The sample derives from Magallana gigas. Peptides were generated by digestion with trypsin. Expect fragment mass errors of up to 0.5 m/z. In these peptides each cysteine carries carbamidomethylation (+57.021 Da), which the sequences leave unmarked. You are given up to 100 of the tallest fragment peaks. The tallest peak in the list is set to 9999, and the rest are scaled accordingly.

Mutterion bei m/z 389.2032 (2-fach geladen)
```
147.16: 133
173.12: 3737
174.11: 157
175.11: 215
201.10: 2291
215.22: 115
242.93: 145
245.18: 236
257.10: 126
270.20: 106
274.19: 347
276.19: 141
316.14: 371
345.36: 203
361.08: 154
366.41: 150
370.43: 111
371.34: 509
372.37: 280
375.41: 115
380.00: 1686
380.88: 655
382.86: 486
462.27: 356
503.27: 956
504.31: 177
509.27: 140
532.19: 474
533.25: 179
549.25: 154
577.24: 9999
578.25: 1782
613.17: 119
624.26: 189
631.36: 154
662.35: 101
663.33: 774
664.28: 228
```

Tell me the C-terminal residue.
Lysine (K)

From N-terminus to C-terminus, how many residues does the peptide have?
Peptide length = 7 residues.

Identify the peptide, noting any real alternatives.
{"SLDSVEK": "very high"}

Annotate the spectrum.
173.12 = a2, 201.10 = b2, 316.14 = b3, 380.00 = precursor-H2O 2+, 462.27 = y4, 577.24 = y5, 578.25 = y5 13C